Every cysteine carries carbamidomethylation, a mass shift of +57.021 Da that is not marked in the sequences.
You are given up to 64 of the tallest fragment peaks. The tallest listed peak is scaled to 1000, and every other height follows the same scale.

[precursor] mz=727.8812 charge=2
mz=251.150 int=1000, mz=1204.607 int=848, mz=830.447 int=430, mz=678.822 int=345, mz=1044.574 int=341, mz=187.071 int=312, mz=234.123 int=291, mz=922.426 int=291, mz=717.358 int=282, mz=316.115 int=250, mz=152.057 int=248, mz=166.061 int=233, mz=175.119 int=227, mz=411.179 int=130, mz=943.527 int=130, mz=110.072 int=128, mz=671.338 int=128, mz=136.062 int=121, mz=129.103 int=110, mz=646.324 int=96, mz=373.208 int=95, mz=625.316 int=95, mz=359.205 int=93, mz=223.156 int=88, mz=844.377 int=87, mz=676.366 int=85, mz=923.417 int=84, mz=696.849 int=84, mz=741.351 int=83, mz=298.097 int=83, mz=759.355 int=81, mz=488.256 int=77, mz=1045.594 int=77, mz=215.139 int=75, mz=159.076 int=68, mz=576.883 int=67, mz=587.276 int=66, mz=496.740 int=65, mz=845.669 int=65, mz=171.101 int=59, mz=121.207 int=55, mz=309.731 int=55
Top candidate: LHCTILASAGQQR
Probability correct: 99%
Modifications: only the fixed ones
Elemental formula: C60H103N21O19S
Monoisotopic mass: 1453.7460 Da
Bonds covered: 9 of 12
Precursor neutral mass: 1453.748 Da
Residues whose order the peaks leave open: S8-A9, G10-Q12
Explained peaks: imm H at 110.07, int AS at 159.08, y1 at 175.12, int TI at 215.14, a2 at 223.16, b2 at 251.15, int HC at 298.10, b3 at 411.18, y4 at 488.26, b5 at 625.32, y6 at 646.32, y12^2+ at 671.34, y7 at 717.36, y8 at 830.45, y9 at 943.53, y10 at 1044.57, y11 at 1204.61

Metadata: Sample organism: Homo sapiens. Experimental condition: run type: fraction series; strain: Hep3B; material: cells; health: hepatocellular carcinoma; method: Q Exactive, data-dependent LC-MS/MS; fraction: fraction 12. How were the ions fragmented? By HCD.